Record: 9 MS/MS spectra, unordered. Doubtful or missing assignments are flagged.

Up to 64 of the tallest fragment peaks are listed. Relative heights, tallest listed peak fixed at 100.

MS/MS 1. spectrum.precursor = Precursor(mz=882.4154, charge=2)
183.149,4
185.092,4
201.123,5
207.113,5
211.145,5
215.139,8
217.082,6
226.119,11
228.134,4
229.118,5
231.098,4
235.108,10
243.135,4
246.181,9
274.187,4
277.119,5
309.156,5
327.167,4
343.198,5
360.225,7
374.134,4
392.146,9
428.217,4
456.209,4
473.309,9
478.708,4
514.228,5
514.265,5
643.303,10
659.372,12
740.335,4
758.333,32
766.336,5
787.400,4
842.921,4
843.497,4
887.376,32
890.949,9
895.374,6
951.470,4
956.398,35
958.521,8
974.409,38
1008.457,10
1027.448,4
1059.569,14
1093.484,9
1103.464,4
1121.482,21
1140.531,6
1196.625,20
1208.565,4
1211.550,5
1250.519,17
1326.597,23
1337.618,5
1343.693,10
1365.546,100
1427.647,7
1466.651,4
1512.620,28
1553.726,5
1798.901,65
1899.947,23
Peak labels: y9 = 1008.457; b6 = 643.303; y8 = 895.374; y12 = 1337.618; y7 = 766.336; y11 = 1208.565; b2 = 185.092; y13 = 1466.651
Call: PSLEESLIETSNSDSR
Assignment confidence: favoured
Neutral mass: 1762.816 Da

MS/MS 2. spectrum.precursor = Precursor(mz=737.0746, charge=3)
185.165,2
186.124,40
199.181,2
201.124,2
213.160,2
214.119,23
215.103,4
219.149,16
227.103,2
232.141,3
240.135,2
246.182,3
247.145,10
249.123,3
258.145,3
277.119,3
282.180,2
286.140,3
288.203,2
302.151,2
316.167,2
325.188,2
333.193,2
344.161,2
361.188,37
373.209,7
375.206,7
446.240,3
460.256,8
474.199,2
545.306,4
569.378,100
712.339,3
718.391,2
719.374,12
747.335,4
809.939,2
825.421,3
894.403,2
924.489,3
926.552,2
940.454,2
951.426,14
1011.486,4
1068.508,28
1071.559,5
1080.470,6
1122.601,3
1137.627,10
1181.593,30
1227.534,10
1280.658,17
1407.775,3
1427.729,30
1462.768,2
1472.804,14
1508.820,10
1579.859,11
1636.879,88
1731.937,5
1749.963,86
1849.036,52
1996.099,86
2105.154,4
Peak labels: y5 = 569.378; y15 = 1636.879; y18 = 1996.099; y16 = 1749.963; y17 = 1849.036; a2 = 186.124; b3 = 361.188; b2 = 214.119; int VF-28 = 219.149; y14 = 1579.859; int VF = 247.145; y10 = 1137.627; y13 = 1508.820; b4 = 460.256; y12 = 1407.775; a3 = 333.193; y2 = 288.203; b3-17 = 344.161; int VI-28 = 185.165; int PAI = 282.180; int VI = 213.160; y15-18^2 = 809.939
Call: NVFVIGATNRPDQIDPAILR
Assignment confidence: secure
Cleavages seen: 10 of 19
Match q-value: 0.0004
Neutral mass: 2208.202 Da
Residues the ladder does not order: N1-V2, N9-R10, P11-D15, P16-I18, L19-R20

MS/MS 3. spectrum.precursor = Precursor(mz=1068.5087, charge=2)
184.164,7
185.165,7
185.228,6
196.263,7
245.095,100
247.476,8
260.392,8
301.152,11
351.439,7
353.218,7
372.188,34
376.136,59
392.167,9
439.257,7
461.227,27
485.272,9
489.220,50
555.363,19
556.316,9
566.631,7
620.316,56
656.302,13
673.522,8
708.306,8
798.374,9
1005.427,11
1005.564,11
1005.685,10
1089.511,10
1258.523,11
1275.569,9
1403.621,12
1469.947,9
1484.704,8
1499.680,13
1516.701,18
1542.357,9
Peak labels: int PM[Oxidation]M = 376.136; y5 = 620.316; int LPM[Oxidation]M = 489.220; b4 = 372.188; b14 = 1516.701; b14-17 = 1499.680; b13 = 1403.621; b3 = 301.152; b12-17 = 1258.523; b10 = 1089.511; y5-64 = 556.316; int M[Oxidation]MI = 392.167; b5 = 485.272; b12 = 1275.569
Call: TAQAINDFNNGEQLPM[Oxidation]MIL
Assignment confidence: uncertain
Could also be: TAQAINDFNNGEQLPMM[Oxidation]IL, uncertain
These differ only in where the modification sits.
Neutral mass: 2135.003 Da

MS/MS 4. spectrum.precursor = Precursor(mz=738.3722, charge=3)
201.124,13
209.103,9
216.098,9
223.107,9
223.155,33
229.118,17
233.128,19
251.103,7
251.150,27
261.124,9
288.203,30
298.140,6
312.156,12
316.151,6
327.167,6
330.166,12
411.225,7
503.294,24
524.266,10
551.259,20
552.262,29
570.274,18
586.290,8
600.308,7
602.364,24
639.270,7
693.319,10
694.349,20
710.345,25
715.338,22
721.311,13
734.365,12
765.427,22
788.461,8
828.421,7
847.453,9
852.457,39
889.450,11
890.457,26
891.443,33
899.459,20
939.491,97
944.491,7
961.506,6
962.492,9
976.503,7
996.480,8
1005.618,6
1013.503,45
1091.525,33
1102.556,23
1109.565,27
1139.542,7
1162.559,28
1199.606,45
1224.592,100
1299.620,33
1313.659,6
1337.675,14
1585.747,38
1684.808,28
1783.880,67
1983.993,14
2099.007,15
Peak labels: y8 = 939.491; b10 = 1013.503; y10 = 1199.606; y7 = 852.457; y2 = 288.203; y4 = 503.294; y5 = 602.364; y9 = 1102.556; y6 = 765.427; b7 = 715.338; b9 = 899.459; int SEL-18 = 312.156; int SEL = 330.166; b6 = 586.290; b10-17 = 996.480; y10^2 = 600.308; b8 = 828.421; y11 = 1313.659
Call: KNNAASELANPYSSYVSQIR as its M+1 isotope
Assignment confidence: secure
Cleavages seen: 12 of 19
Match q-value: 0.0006
Neutral mass: 2212.095 Da (M+1 peak)
Residues the ladder does not order: K1-S6, S17-Q18, I19-R20

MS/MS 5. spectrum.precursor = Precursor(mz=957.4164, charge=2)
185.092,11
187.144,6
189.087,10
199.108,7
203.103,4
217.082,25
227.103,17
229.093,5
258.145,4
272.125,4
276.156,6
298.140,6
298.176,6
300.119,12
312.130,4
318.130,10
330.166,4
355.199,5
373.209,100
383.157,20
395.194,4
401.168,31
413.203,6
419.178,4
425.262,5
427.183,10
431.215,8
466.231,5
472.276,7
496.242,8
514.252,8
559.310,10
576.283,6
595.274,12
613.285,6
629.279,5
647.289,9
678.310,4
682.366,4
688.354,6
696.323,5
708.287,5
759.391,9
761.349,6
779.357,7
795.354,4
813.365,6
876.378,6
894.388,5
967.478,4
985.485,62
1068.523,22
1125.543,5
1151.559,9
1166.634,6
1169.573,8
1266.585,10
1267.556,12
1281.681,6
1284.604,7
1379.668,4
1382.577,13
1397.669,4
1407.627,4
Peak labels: y3 = 373.209; y9 = 985.485; b4-18 = 401.168; b2 = 217.082; y10-98 = 1068.523; int PE = 227.103; y12 = 1382.577; b3-18 = 300.119; y11 = 1267.556; int TT-18 = 185.092; y5 = 559.310; b3 = 318.130; int PEAE = 427.183; a2 = 189.087; y7 = 759.391; b6 = 647.289; int TTLD = 431.215; b5-18 = 514.252; y11-98 = 1169.573; int PE-28 = 199.108; y4 = 472.276; y12-98 = 1284.604; y2 = 276.156; int PEAESV = 613.285; y6 = 688.354; int ESVP = 413.203; int PEA = 298.140; y3-18 = 355.199; b6-18 = 629.279; y2-18 = 258.145; int TLD = 330.166; b4 = 419.178; y9-18 = 967.478; int TT = 203.103
Call: SETTLDTT[Phospho]PEAESVPEK
Assignment confidence: secure
Cleavages seen: 12 of 16
Neutral mass: 1912.818 Da
Residues the ladder does not order: S1-E2, T7-T8, P9-E10, E16-K17

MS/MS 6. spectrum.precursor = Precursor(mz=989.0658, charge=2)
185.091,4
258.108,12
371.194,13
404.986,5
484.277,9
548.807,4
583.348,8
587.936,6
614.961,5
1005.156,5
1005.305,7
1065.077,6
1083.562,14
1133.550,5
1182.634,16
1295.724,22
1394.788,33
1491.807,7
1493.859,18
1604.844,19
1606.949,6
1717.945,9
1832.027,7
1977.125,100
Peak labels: precursor = 1977.125; y13 = 1394.788; y12 = 1295.724; b16 = 1604.844; y14 = 1493.859; y11 = 1182.634; y10 = 1083.562; b4 = 371.194; b3 = 258.108; b5 = 484.277; b17 = 1717.945; b6 = 583.348; y15 = 1606.949
Call: GEALLVVLVSSVTEANIIK + a sodium ion in place of a proton (+21.982 Da) (site open)
Assignment confidence: probable
Neutral mass: 1976.117 Da

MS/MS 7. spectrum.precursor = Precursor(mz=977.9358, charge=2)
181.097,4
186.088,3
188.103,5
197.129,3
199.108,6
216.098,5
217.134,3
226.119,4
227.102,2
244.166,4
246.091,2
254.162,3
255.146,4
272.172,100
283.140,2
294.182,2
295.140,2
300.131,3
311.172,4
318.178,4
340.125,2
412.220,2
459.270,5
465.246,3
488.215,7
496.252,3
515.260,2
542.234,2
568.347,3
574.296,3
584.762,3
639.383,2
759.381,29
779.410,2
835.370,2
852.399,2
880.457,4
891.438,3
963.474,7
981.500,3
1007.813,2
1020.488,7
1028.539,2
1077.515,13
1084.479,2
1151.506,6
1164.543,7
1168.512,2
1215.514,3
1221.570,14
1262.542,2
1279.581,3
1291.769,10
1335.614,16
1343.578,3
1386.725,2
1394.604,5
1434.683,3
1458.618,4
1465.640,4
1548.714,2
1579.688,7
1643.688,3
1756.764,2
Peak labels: y14-64 = 1579.688; b2 = 199.108; y4 = 459.270; y12-64 = 1394.604; y13-64 = 1465.640; b2-18 = 181.097; y12 = 1458.618; y11 = 1343.578; y14 = 1643.688; y11-64 = 1279.581; y10 = 1215.514; y8-64 = 891.438; y5 = 574.296; y15 = 1756.764; y9 = 1084.479; b3-18 = 294.182
Call: PTINADQMEM[Oxidation]YADVNAR
Assignment confidence: probable
Cleavages seen: 8 of 16
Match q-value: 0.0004
Neutral mass: 1953.857 Da
Residues the ladder does not order: P1-T2, N4-A5, E9-A12, V14-R17

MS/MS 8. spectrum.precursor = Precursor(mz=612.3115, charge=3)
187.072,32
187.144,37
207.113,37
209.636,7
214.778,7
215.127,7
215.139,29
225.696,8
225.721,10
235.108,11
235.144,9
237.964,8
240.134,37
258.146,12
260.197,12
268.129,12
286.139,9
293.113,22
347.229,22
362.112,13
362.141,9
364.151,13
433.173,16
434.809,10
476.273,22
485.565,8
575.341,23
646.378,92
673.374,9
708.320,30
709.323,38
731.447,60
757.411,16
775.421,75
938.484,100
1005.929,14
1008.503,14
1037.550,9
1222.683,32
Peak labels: y8 = 938.484; y6 = 646.378; y7 = 775.421; y5 = 575.341; y4 = 476.273; y3 = 347.229; y7-18 = 757.411; int YEA = 364.151; y2 = 260.197; int EGV-18 = 268.129; y9 = 1037.550; int EGV = 286.139
Call: QTDHKEGVYEAVESLK as its M+2 isotope
Assignment confidence: probable
Cleavages seen: 8 of 15
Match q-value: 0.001
Neutral mass: 1833.913 Da (M+2 peak)
Residues the ladder does not order: Q1-G7, L15-K16

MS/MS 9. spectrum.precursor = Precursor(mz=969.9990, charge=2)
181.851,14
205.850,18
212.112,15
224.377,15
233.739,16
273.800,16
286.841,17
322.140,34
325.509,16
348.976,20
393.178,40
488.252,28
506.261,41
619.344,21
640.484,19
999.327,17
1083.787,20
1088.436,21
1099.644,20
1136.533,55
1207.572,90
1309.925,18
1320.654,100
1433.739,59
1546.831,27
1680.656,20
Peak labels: y12 = 1320.654; y11 = 1207.572; y13 = 1433.739; y10 = 1136.533; b5 = 506.261; b4 = 393.178; b3 = 322.140; b5-18 = 488.252; y14 = 1546.831; b6 = 619.344
Call: SYAALILADSEIEISSEK
Assignment confidence: probable
Cleavages seen: 6 of 17
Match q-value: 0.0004
Neutral mass: 1937.983 Da
Residues the ladder does not order: S1-A3, D9-K18

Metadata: The biological source of the sample is Saccharomyces cerevisiae. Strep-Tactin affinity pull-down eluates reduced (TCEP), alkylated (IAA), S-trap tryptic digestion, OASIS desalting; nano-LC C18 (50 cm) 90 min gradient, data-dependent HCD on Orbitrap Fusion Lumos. The digest was prepared with trypsin. Mass spectrometer used: Orbitrap Fusion Lumos. The software merged each recognised isotope cluster into one peak at charge 1.